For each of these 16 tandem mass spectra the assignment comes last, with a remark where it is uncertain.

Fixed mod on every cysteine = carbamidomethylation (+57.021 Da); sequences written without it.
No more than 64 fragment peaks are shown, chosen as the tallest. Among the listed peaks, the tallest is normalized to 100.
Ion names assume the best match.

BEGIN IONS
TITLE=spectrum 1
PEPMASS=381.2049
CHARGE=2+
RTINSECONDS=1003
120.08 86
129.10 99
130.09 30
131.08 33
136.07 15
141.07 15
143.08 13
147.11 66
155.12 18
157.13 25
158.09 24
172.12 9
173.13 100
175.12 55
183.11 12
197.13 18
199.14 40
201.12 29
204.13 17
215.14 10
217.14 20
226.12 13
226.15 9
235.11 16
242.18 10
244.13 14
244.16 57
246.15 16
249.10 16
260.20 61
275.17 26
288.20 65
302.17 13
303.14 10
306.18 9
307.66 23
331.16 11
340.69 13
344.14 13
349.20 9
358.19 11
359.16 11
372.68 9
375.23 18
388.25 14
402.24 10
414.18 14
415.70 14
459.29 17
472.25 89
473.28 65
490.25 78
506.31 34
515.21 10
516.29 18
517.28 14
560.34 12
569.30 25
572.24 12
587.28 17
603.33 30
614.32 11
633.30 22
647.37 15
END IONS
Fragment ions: none
Sequence: no peptide assigned

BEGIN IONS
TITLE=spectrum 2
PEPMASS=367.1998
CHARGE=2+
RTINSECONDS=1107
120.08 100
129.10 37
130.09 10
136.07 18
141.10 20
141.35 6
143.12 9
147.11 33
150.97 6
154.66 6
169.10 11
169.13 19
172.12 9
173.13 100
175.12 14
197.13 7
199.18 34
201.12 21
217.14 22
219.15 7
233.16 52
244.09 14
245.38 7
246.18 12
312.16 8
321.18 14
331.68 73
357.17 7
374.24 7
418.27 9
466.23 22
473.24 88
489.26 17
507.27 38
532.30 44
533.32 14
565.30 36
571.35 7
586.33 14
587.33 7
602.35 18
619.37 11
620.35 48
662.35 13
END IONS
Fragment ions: none
Sequence: unknown

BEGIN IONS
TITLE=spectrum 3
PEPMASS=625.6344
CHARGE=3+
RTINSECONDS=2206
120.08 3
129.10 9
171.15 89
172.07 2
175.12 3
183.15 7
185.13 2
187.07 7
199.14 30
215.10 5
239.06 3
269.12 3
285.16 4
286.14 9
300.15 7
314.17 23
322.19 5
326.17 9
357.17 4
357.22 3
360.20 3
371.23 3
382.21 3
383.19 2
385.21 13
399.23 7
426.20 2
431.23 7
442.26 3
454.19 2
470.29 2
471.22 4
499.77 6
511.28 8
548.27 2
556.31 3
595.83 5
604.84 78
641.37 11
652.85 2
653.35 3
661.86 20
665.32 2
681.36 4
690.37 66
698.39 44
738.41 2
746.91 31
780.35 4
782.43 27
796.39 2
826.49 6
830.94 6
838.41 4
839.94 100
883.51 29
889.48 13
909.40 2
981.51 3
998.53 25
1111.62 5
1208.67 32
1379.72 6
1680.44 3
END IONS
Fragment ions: [(120.08, "imm(F)"), (175.12, "y(1)"), (322.19, "y(2)"), (382.21, "b(3)-17"), (548.27, "b(8)^2"), (665.32, "y(5)"), (780.35, "y(6)"), (838.41, "b(6)"), (909.40, "y(7)")]
Sequence: LREYFEKEDLDDFR (80%)

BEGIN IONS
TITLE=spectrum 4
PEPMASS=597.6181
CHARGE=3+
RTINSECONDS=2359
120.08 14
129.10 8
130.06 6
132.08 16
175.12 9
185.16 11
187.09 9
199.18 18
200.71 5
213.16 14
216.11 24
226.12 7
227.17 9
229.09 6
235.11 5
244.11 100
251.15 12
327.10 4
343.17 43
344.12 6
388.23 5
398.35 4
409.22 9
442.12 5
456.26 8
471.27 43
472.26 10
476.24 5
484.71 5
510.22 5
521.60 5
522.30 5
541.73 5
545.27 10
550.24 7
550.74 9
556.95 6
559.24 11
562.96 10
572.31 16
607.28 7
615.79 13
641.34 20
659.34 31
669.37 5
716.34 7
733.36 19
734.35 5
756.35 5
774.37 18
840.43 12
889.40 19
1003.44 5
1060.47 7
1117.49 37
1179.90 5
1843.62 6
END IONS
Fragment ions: none
Sequence: no peptide assigned

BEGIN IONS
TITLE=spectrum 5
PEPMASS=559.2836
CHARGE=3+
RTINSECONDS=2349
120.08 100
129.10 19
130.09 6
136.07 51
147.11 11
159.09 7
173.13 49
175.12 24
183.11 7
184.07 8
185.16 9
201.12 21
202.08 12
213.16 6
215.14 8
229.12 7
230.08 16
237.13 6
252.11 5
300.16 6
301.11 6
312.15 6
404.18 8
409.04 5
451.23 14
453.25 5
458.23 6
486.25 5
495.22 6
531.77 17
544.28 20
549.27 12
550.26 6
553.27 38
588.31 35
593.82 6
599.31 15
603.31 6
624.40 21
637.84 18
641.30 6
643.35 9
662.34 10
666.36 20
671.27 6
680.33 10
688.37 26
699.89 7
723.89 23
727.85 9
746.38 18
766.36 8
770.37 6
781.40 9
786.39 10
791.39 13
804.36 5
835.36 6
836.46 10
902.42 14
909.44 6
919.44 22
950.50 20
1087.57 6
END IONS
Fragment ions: [(120.08, "imm(F)"), (175.12, "y(1)"), (202.08, "a(2)"), (230.08, "b(2)"), (301.11, "b(3)"), (312.15, "int(VPD)"), (458.23, "y(8)^2"), (531.77, "y(9)^2"), (588.31, "y(10)^2"), (637.84, "y(11)^2"), (641.30, "y(5)-17"), (688.37, "y(12)^2"), (723.89, "y(13)^2"), (781.40, "y(14)^2"), (902.42, "b(9)-17"), (919.44, "b(9)")]
Sequence: NDATVIFSAVPDRDR (99%)
PTMs: none
Elemental formula: C71H114N22O25
Theoretical neutral mass: 1674.8325 Da
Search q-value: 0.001
Source protein: Rab-GAP TBC domain-containing protein (tbc-9, G5EBE2)
Residues: 383-397

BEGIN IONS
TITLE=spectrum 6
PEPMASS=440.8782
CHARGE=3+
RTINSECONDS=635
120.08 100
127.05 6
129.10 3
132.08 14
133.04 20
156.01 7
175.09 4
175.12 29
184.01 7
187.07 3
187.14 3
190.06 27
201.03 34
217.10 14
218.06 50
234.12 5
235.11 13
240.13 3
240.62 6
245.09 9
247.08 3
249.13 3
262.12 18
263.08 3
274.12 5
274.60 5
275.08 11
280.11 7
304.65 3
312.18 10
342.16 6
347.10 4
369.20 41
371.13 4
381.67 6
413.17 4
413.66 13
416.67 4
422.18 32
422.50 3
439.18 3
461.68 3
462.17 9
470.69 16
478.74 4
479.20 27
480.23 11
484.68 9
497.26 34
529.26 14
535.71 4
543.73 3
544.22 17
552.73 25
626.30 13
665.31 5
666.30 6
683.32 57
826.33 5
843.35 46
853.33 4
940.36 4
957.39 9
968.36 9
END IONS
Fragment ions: none
Sequence: none found

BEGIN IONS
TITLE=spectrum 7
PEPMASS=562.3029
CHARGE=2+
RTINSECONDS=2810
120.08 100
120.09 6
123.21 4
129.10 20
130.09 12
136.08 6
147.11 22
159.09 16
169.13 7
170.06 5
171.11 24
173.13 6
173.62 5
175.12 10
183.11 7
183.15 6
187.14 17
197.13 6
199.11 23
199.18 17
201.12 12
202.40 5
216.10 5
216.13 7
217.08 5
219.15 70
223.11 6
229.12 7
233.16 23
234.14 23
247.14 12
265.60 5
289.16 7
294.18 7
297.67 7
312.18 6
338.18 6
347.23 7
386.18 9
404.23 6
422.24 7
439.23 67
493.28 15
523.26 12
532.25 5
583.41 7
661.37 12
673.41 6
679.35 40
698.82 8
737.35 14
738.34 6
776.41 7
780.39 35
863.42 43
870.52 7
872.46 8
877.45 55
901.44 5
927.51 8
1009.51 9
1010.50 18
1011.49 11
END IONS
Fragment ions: [(120.08, "imm(F)"), (129.10, "y(1)-18"), (130.09, "y(1)-17"), (147.11, "y(1)"), (159.09, "imm(W)"), (169.13, "int(VP-28)"), (171.11, "int(PT-28)"), (197.13, "int(VP)"), (199.11, "int(PT)"), (219.15, "a(2)"), (247.14, "b(2)"), (294.18, "y(2)"), (386.18, "int(WAQ)"), (422.24, "y(3)"), (439.23, "y(7)^2"), (493.28, "y(4)"), (679.35, "y(5)"), (780.39, "y(6)"), (877.45, "y(7)")]
Sequence: FVPTWAQFK (98%)
PTMs: none
Elemental formula: C57H78N12O12
Theoretical neutral mass: 1122.5862 Da
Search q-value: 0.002
Source protein: Sun domain-containing protein 1 (sun-1, Q20924)
Residues: 105-113

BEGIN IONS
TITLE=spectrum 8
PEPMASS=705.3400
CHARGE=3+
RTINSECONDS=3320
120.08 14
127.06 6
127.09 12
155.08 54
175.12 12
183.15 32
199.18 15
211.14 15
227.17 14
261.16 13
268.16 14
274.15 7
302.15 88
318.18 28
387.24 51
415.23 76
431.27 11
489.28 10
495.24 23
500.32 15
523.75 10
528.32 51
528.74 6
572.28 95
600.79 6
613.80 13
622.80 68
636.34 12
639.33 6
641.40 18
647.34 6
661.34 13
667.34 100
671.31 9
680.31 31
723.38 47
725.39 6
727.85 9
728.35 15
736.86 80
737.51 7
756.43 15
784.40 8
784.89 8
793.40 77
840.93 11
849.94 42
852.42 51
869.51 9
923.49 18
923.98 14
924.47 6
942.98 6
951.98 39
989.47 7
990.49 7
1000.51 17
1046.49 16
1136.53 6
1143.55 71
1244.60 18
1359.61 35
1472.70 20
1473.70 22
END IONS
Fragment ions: none
Sequence: unknown

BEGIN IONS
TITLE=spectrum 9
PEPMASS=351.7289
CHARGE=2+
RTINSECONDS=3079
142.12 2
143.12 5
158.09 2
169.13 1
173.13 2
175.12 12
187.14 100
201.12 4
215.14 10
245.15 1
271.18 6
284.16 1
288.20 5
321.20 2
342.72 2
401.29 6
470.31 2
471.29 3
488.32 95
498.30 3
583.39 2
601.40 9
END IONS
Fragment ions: none
Sequence: no reliable match

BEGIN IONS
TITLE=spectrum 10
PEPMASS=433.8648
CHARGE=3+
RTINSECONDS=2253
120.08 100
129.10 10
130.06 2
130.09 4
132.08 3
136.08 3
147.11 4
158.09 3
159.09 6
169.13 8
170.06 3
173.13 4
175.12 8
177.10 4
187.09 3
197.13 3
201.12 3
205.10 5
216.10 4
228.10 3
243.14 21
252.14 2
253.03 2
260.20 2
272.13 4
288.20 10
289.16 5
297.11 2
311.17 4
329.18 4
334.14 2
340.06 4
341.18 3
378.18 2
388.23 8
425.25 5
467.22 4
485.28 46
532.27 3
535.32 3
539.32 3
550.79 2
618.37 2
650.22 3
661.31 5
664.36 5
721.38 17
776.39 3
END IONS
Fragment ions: none
Sequence: unknown

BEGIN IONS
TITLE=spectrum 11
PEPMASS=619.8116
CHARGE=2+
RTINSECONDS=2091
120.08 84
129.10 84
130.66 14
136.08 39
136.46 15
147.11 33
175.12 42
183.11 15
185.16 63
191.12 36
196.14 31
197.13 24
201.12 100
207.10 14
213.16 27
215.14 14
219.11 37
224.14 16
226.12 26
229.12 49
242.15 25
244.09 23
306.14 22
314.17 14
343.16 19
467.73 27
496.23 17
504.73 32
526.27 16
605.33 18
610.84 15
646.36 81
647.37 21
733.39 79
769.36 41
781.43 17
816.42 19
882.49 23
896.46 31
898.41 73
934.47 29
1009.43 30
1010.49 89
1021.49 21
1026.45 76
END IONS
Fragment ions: [(120.08, "imm(F)"), (136.08, "imm(Y)"), (175.12, "y(1)"), (201.12, "a(2)"), (229.12, "b(2)"), (343.16, "b(3)"), (646.36, "y(5)"), (733.39, "y(6)"), (896.46, "y(7)"), (1010.49, "y(8)")]
Sequence: VENYSPNFIR (90%)
PTMs: none
Elemental formula: C56H83N15O17
Theoretical neutral mass: 1237.6091 Da
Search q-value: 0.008
Source protein: RTP1_C1 domain-containing protein (ekl-6, Q22528)
Residues: 365-374

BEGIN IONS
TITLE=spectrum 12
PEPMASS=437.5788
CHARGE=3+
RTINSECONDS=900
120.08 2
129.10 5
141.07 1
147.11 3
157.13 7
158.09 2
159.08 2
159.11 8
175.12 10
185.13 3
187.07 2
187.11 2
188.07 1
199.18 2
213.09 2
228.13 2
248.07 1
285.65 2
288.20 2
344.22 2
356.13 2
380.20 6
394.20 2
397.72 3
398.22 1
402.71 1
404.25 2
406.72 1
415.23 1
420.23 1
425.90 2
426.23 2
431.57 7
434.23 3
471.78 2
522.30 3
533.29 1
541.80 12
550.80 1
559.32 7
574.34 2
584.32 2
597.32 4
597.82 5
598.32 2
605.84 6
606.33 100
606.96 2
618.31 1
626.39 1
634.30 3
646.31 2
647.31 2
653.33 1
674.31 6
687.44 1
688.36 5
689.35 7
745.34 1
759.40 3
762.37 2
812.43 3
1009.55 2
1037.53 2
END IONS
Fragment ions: none
Sequence: no reliable match

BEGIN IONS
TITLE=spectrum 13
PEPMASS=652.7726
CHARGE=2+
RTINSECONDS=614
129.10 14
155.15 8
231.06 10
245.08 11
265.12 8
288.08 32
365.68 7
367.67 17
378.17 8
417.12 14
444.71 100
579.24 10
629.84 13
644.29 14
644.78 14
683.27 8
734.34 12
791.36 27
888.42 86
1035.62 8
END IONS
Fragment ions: [(231.06, "int(DD)"), (245.08, "int(DE)"), (288.08, "b(3)"), (367.67, "y(8)^2"), (417.12, "b(4)"), (444.71, "y(10)^2"), (734.34, "y(8)"), (791.36, "y(9)"), (888.42, "y(10)")]
Sequence: GDDEPGPSSSGSGR (90%)
PTMs: none
Elemental formula: C49H77N17O25
Theoretical neutral mass: 1303.5277 Da
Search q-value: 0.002
Source protein: Pre-mRNA-splicing factor 38 (prp-38, Q18942)
Residues: 243-256

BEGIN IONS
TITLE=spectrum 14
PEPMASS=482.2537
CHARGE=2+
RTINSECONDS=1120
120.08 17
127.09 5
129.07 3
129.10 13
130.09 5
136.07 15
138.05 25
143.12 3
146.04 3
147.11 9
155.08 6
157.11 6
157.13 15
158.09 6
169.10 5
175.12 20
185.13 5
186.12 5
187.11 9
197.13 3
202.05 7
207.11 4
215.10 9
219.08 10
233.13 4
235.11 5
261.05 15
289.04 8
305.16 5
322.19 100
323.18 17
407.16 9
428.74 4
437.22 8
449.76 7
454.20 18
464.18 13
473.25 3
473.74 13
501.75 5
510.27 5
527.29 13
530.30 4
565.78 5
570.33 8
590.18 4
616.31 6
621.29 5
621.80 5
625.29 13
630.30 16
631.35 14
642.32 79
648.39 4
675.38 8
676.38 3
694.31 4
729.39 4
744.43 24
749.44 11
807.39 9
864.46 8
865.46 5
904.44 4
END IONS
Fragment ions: [(120.08, "imm(F)"), (157.11, "y(1)-18"), (158.09, "y(1)-17"), (175.12, "y(1)"), (305.16, "y(2)-17"), (322.19, "y(2)"), (473.25, "precursor-18^2"), (473.74, "precursor-17^2"), (510.27, "b(4)-18"), (625.29, "b(5)-17"), (642.32, "b(5)"), (694.31, "y(5)"), (807.39, "y(6)")]
Sequence: RIEENFR (50%)

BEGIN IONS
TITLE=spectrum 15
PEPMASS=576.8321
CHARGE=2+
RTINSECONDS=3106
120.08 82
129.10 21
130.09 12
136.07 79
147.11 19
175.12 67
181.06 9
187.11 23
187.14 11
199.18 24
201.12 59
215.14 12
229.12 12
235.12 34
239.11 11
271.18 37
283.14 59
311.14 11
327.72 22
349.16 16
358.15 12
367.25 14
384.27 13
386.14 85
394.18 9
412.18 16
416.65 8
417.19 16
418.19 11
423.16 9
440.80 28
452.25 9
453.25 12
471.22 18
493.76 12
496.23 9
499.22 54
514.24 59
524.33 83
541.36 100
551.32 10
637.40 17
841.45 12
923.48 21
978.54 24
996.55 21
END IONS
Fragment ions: none
Sequence: no confident match

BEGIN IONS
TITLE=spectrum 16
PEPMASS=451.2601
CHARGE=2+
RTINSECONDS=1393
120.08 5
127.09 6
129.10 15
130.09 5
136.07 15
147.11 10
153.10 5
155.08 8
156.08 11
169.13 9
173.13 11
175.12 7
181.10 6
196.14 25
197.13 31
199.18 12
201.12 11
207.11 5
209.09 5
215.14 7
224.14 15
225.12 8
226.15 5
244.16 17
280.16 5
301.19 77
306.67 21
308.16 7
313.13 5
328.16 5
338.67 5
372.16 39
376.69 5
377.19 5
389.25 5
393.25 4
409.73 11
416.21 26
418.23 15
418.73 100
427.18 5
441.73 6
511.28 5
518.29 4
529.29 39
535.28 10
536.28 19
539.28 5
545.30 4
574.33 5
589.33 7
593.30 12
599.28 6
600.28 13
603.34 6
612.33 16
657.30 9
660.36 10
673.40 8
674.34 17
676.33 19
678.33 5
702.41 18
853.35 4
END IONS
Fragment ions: [(175.12, "y(1)"), (201.12, "a(2)"), (574.33, "y(5)"), (673.40, "y(6)")]
Sequence: EVVNLATR (45%)

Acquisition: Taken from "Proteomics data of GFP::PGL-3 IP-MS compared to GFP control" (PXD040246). Source organism: Caenorhabditis elegans. Recorded for this sample: material: embryos; treatment: heat stress (26 °C); extract: GFP-Trap immunoprecipitation. Digestion was done with trypsin. Spectra were acquired by HCD fragmentation; the instrument was Orbitrap Exploris 480.